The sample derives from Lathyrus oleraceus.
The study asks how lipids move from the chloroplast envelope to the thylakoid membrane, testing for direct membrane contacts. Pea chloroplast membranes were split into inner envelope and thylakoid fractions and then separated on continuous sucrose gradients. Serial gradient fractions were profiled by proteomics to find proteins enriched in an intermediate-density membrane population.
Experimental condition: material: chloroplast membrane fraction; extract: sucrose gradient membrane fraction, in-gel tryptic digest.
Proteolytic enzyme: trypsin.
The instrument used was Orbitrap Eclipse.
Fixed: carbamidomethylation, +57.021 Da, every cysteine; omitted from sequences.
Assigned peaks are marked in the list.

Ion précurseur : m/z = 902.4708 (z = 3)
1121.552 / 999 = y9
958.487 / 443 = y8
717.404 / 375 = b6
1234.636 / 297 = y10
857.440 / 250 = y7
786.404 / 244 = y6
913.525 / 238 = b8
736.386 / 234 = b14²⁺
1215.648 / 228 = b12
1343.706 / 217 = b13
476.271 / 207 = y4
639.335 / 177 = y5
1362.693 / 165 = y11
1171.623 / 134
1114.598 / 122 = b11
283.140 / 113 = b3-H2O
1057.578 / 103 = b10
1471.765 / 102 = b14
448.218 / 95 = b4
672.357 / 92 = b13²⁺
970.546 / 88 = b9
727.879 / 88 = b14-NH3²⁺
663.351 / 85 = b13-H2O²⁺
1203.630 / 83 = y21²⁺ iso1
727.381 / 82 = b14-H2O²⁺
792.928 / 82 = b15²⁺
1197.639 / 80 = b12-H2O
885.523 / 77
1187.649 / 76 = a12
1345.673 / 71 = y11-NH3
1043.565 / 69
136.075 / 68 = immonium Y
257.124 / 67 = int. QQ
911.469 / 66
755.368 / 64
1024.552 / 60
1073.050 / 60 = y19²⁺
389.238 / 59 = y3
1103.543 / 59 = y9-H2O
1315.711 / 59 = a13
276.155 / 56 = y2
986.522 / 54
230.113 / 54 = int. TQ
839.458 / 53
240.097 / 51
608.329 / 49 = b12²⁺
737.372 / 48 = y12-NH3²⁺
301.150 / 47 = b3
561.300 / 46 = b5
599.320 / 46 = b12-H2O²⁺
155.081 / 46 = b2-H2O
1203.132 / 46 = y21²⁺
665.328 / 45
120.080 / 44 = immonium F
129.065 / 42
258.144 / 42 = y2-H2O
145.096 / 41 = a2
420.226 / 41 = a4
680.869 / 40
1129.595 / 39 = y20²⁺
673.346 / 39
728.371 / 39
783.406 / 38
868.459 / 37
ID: ATQFLRPVGSGTQQIYTAFYSLEK
Confidence: 99%
Modified residues: none | Calculated monoisotopic mass: 2704.3861 Da | Mass error: +1.7 ppm | Backbone bonds with an ion: 19 of 23 | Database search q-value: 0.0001 | Neutral mass: 2704.391 Da